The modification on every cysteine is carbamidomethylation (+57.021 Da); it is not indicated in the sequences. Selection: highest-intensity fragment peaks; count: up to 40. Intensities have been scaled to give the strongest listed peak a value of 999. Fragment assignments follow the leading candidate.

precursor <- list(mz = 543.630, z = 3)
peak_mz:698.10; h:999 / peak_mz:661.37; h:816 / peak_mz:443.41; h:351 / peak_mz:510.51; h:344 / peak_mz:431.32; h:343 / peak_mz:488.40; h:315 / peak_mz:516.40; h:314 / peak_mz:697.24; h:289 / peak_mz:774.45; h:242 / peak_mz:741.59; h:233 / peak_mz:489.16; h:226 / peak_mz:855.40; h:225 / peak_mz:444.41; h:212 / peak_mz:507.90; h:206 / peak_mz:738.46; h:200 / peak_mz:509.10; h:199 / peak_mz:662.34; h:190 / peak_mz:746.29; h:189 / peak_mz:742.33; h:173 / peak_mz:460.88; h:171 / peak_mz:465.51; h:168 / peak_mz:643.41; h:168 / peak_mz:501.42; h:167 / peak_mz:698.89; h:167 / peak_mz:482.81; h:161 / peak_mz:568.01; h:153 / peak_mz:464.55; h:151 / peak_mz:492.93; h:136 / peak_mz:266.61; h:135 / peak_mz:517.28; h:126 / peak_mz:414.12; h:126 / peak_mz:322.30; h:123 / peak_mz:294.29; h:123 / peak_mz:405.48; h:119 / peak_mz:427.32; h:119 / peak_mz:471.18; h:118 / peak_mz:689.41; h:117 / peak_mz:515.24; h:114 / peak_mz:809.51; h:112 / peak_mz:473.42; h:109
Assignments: 294.29 [y2], 431.32 [y3], 568.01 [y9 2+], 661.37 [y5], 662.34 [y5 M+1], 698.10 [y11 2+], 741.59 [y12 2+], 742.33 [b6], 774.45 [y6], 855.40 [b7]
Interpretation: M[Oxidation]SPYK[Label:2H(4)]DILETHLR[Label:13C(6)] (confidence 99%)
Mods: oxidation on M1, a SILAC label on K5 and a heavy SILAC label on R13
Formula: C65[13C]6H111[2H]4N19O22S
Monoisotopic mass: 1627.8637 Da
Share of listed intensity explained: 39%
Bonds covered: 8 of 12
Protein: DNA-dependent protein kinase catalytic subunit (PRKDC, P78527)

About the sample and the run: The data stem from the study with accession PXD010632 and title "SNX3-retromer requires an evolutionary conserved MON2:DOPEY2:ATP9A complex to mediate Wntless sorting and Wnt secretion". Taxonomy: Homo sapiens. The study identifies interaction partners of the retromer-associated sorting nexin SNX3 in human cells to understand how SNX3-retromer sorts the Wnt chaperone Wntless. GFP, GFP-SNX3 and GFP-SNX12 expressing RPE-1 cells were SILAC-labelled, immunoisolated with GFP traps, pooled and analysed together in one multiplexed LC-MS/MS dataset. SILAC-labelled (light/medium/heavy) RPE-1 cells lysed in NP40 buffer; GFP nanotrap immunoisolation; pooled beads eluted in LDS buffer; SDS-PAGE separation; LC-MS/MS on LTQ Orbitrap Velos. Cleaved with trypsin. Acquired on LTQ Orbitrap Velos with CID. The fragment scans are low resolution (about ±0.5 m/z).